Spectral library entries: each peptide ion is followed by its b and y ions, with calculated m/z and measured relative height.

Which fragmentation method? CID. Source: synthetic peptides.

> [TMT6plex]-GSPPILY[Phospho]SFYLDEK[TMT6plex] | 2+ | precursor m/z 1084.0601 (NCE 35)
374.224=38 b2
376.276=34 y1
471.276=8 b3
505.318=88 y2
568.329=3 b4
620.345=24 y3
681.413=32 b5
733.429=20 y4
743.857=5 y9^2
794.497=26 b6
800.399=6 y10^2
848.925=13 y11^2
896.493=27 y5
897.452=100 y12^2
940.968=11 y13^2
1037.527=28 b7
1043.561=38 y6
1124.559=6 b8
1130.593=24 y7
1271.627=8 b9
1373.623=21 y8
1434.691=13 b10
1486.707=38 y9
1547.775=15 b11
1599.791=13 y10
1662.802=41 b12
1696.844=29 y11
1791.844=13 b13
1793.896=73 y12
1880.928=5 y13

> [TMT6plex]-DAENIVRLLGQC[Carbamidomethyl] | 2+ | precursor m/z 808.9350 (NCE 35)
345.197=48 b1
416.234=1 b2
477.213=1 y4
514.290=5 b7^2
545.277=5 b3
570.832=2 b8^2
590.297=2 y5
627.374=5 b9^2
655.885=3 b10^2
659.320=4 b4
719.914=25 b11^2
746.398=4 y6
772.404=11 b5
845.466=4 y7
871.472=4 b6
958.550=3 y8
1027.573=2 b7
1072.593=11 y9
1201.636=2 y10
1253.741=2 b9
1272.673=100 y11
1310.763=1 b10
1438.822=1 b11

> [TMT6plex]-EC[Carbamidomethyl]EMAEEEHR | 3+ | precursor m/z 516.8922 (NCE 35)
156.593=1 y2^2
175.119=18 y1
221.114=1 y3^2
285.635=2 y4^2
312.178=17 y2
350.156=10 y5^2
359.213=7 b1
385.675=17 y6^2
441.220=24 y3
451.195=18 y7^2
519.243=1 b2
570.263=56 y4
595.732=7 y9^2
648.286=100 b3
687.779=15 b9^2
699.306=60 y5
770.343=52 y6
779.327=50 b4
850.364=26 b5
901.383=5 y7
979.406=9 b6
1237.491=2 b8

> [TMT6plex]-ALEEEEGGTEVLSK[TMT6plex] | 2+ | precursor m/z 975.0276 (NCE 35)
301.207=16 b1
376.276=27 y1
414.291=25 b2
463.308=58 y2
543.334=58 b3
576.392=60 y3
672.377=55 b4
675.460=55 y4
801.419=76 b5
804.503=25 y5
905.551=21 y6
930.462=96 b6
962.572=20 y7
987.483=22 b7
1019.593=100 y8
1044.505=21 b8
1145.552=18 b9
1148.636=59 y9
1274.595=54 b10
1277.679=47 y10
1373.663=56 b11
1406.721=49 y11
1486.747=51 b12
1535.764=33 y12
1573.779=23 b13
1648.848=32 y13

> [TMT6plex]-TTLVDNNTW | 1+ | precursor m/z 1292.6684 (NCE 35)
432.266=7 b2
545.350=20 b3
644.418=31 b4
759.445=100 b5
873.488=18 b6
962.458=1 y8
987.531=38 b7
1088.578=43 b8

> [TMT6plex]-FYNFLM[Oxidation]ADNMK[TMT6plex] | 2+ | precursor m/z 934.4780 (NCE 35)
376.276=19 y1
377.239=16 b1
507.316=9 y2
540.302=15 b2
621.359=100 y3
654.345=22 b3
736.386=15 y4
801.413=28 b4
807.423=26 y5
914.497=37 b5
954.459=9 y6
1061.533=10 b6
1067.543=12 y7
1132.570=7 b7
1214.611=9 y8
1247.597=44 b8
1328.654=10 y9
1361.640=3 b9
1491.717=10 y10
1492.680=12 b10

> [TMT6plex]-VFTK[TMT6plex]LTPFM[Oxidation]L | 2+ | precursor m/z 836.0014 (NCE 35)
279.137=6 y2
329.239=13 b1
426.206=2 y3
476.307=7 b2
523.258=33 y4
524.352=36 b5^2
574.876=65 b6^2
577.355=6 b3
623.402=2 b7^2
624.306=11 y5
671.886=3 y9^2
696.936=80 b8^2
737.390=2 y6
770.454=87 b9^2
934.613=16 b4
1047.697=34 b5
1094.648=3 y7
1148.744=100 b6
1195.696=5 y8
1342.764=11 y9
1392.865=4 b8

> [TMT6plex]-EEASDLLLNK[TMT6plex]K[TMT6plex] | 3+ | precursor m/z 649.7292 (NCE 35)
359.213=8 b1
367.270=5 y2^2
376.276=12 y1
424.292=11 y3^2
480.834=16 y4^2
488.255=13 b2
537.376=8 y5^2
559.292=6 b3
593.918=100 y6^2
694.948=8 y8^2
730.466=17 y9^2
733.534=5 y2
761.352=59 b5
786.456=18 b10^2
794.987=25 y10^2
847.577=16 y3
874.436=16 b6
960.661=8 y4
987.520=13 b7
1073.745=2 y5
1100.604=5 b8
1214.647=2 b9

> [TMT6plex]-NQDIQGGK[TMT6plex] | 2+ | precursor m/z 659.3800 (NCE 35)
344.213=10 b1
376.276=7 y1
433.297=7 y2
472.272=9 b2
487.777=2 y7^2
490.319=30 y3
587.299=100 b3
618.377=24 y4
700.383=18 b4
731.461=77 y5
828.441=21 b5
846.488=12 y6
885.463=5 b6
942.484=5 b7
974.547=7 y7

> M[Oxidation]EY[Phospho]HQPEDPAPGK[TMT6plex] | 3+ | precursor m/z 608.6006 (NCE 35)
265.679=38 y3^2
301.197=1 y4^2
349.724=12 y5^2
376.276=3 y1
407.237=4 y6^2
433.297=12 y2
506.168=3 b7^2
520.115=4 b3
530.350=70 y3
563.681=14 b8^2
584.314=5 y9^2
601.387=3 y4
647.726=100 b10^2
652.843=2 y10^2
696.252=3 b11^2
698.440=7 y5
774.358=2 y11^2
785.232=3 b5
813.467=2 y6
1011.328=3 b7
1126.355=10 b8
1294.445=11 b10